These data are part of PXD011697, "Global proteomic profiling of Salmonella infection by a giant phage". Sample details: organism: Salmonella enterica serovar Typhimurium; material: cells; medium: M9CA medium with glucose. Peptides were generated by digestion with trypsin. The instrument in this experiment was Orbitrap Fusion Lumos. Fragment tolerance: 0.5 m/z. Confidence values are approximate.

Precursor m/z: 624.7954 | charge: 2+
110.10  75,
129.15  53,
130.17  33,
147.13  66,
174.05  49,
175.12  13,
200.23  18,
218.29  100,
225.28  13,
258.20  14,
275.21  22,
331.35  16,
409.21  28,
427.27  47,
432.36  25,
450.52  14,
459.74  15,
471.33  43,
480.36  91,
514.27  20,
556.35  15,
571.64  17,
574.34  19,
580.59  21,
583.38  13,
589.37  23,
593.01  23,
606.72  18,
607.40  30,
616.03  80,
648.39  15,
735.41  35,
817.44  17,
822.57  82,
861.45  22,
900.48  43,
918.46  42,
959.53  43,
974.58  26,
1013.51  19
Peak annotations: [(147.13, "y1 +K"), (218.29, "y2 +A"), (331.35, "y3 +I"), (432.36, "y4 +T"), (648.39, "y6 +SE"), (735.41, "y7 +S"), (822.57, "y8 +S"), (959.53, "y9 +H"), (480.36, "y9++"), (589.37, "y10++ +W[Dioxidation]"), (427.27, "b3 +AW[Dioxidation]H"), (514.27, "b4 +S"), (817.44, "b7 +SSE"), (918.46, "b8 +T"), (459.74, "b8++"), (129.15, "y1-H2O"), (200.23, "y2-H2O"), (409.21, "b3-H2O"), (583.38, "b5-H2O"), (900.48, "b8-H2O"), (1013.51, "b9-H2O"), (616.03, "p-H2O++"), (110.10, "immonium H")]
Possible sequences: {"AW[Dioxidation]HSSSETIAK": "very likely"}
Precursor error: -1.6 ppm
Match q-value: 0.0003
Order not fixed by the main ion series: S6-E7